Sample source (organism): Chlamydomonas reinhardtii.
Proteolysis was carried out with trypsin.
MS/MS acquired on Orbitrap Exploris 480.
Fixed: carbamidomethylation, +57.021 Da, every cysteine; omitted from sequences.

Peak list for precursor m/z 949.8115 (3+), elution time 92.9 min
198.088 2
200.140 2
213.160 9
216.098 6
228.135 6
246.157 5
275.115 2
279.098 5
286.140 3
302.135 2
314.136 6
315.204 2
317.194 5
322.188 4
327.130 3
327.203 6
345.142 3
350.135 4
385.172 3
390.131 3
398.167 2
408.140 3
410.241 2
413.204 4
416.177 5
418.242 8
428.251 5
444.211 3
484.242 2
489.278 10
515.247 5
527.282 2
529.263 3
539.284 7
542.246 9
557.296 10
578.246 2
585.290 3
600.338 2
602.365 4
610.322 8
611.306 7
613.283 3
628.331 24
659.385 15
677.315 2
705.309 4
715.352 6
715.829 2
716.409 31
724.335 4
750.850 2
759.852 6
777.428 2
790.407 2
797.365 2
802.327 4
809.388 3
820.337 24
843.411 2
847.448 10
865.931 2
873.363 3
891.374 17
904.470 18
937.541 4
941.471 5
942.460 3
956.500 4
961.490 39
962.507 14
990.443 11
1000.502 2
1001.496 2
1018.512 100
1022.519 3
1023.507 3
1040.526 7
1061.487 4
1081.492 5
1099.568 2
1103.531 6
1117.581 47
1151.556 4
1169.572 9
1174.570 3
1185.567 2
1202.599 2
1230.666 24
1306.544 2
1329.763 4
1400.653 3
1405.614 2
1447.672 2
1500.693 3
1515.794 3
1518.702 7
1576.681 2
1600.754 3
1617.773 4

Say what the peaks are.
m/z 246.157: y2+
m/z 317.194: y3+
m/z 418.242: y4+
m/z 489.278: y5+
m/z 602.365: y6+
m/z 659.385: y7+
m/z 716.409: y8+
m/z 847.448: y9+
m/z 904.470: y10+
m/z 961.490: y11+
m/z 1018.512: y12+
m/z 1117.581: y13+
m/z 1230.666: y14+
m/z 1515.794: y17+
m/z 213.160: b2+
m/z 327.203: b3+
m/z 428.251: b4+
m/z 557.296: b5+
m/z 628.331: b6+
m/z 1040.526: b10+
m/z 1169.572: b11+
m/z 1447.672: b13+
m/z 1518.702: b14+
m/z 1617.773: b15+
m/z 1000.502: y12-H2O+
m/z 1099.568: y13-H2O+
m/z 410.241: b4-H2O+
m/z 539.284: b5-H2O+
m/z 610.322: b6-H2O+
m/z 611.306: b6-NH3+
m/z 1022.519: b10-H2O+
m/z 1023.507: b10-NH3+
m/z 1151.556: b11-H2O+
m/z 1500.693: b14-H2O+
m/z 1600.754: b15-NH3+
m/z 600.338: a6+
m/z 198.088: int(NT-H2O)
m/z 200.140: int(IN-CO)
m/z 216.098: int(NT)
m/z 228.135: int(IN)
m/z 279.098: int(YD)
m/z 286.140: int(DAV)
m/z 302.135: int(TEA)
m/z 314.136: int(PTD)
m/z 327.130: int(NTE-H2O)
m/z 345.142: int(NTE)
m/z 350.135: int(YDA)
m/z 385.172: int(APTD)
m/z 390.131: int(EYD-H2O)
m/z 408.140: int(EYD)
m/z 413.204: int(PTDV)
m/z 416.177: int(NTEA)
m/z 542.246: int(PTDVE)
m/z 705.309: int(PTDVEY)

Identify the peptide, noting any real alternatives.
- VINTEAPTDVEYDAVIVGGGMGGLATAAR	0.99

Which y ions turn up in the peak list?
y2, y3, y4, y5, y6, y7, y8, y9, y10, y11, y12, y13, y14 and y17.

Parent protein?
prolycopene isomerase (CHLRE_16g651923v5, A0A2K3CSZ6), residues 77 to 105.